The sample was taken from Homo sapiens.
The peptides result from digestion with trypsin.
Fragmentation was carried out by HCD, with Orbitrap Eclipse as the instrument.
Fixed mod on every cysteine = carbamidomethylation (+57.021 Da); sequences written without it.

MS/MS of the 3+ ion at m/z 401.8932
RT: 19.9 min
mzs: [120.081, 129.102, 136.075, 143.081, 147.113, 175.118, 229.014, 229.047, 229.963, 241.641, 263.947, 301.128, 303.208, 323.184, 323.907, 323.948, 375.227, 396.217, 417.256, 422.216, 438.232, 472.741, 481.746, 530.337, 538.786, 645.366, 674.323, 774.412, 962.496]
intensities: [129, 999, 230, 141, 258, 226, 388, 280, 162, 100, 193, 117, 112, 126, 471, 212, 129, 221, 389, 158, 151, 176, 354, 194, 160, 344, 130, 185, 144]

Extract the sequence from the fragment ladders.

The precursor is at m/z 401.8932, its charge is 3+, and its neutral mass is 1202.658 Da.

y series (read from the C-terminus; start 19.018, water plus a proton):
y1 175.118: +156.100 = R
y2 303.208: +128.090 = K
y3 417.256: +114.048 = N
y4 530.337: +113.081 = L/I
y5 645.366: +115.029 = D
y6 774.412: +129.046 = E
y8 962.496: +188.084 = possibly S + T (order not shown)
From the last y ion to the whole peptide (MH+): 241.17 = possibly K + L/I (order not shown)

Combined: [241.17 Da][188.084 Da]EDLNKR. These steps give only the mass of each gap. L is written for L/I.

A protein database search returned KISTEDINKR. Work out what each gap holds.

KI weighs 241.179, for the gap of 241.17.
ST weighs 188.080, for the gap of 188.084.
Total: 1202.662 Da calculated, 1202.658 Da from the precursor.

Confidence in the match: 0.99
Fragment ions:
175.118 y1
303.208 y2
323.184 y5^2
396.217 p-17^3
417.256 y3
438.232 y7^2
472.741 y8-18^2
481.746 y8^2
530.337 y4
645.366 y5
674.323 b6
774.412 y6
962.496 y8